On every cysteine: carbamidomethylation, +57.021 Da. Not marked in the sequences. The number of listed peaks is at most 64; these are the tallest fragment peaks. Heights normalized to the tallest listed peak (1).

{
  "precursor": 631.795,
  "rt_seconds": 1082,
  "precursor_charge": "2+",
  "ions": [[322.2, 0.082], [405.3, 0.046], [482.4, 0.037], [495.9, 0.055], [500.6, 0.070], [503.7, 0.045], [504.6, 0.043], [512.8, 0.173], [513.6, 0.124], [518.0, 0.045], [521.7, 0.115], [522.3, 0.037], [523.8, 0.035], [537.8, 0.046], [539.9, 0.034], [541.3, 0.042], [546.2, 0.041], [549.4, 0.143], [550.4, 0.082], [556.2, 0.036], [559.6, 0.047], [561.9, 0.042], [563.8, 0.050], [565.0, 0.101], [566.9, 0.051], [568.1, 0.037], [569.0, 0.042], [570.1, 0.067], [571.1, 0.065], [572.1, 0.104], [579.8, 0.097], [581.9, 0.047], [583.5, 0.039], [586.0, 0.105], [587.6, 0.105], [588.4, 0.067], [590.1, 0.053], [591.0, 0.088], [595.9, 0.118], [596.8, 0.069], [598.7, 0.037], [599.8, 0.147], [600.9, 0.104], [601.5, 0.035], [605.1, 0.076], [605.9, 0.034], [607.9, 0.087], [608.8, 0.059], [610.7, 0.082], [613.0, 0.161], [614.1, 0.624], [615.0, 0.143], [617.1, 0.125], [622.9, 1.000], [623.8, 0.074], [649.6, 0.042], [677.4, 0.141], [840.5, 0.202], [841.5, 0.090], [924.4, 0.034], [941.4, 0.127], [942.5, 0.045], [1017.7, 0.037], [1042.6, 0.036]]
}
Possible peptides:
  YGTTYQNIM[Oxidation]R 0.99
PTMs: oxidation on M9
Formula: C54H83N15O18S
Monoisotopic mass: 1261.5761 Da
Peak identities: 549.4 is y4, 677.4 is y5, 840.5 is y6, 1042.6 is y8, 521.7 is y8(2+), 405.3 is b4-H2O, 322.2 is y2 or b3, 941.4 is y7 or b8, 622.9 is parent-H2O(2+), 841.5 is y6 13C

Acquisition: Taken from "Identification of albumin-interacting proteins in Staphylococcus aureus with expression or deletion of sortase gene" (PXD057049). Taxon: Staphylococcus aureus. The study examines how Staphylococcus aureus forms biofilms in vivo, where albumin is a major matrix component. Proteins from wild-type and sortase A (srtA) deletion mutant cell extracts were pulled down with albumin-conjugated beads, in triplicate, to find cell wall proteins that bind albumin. The sample: genotype: srtA deletion; treatment: albumin bait; extract: albumin pull-down. Digestion protease: trypsin. Setup: LTQ Orbitrap Elite, CID. Fragment m/z values are accurate only to about 0.5.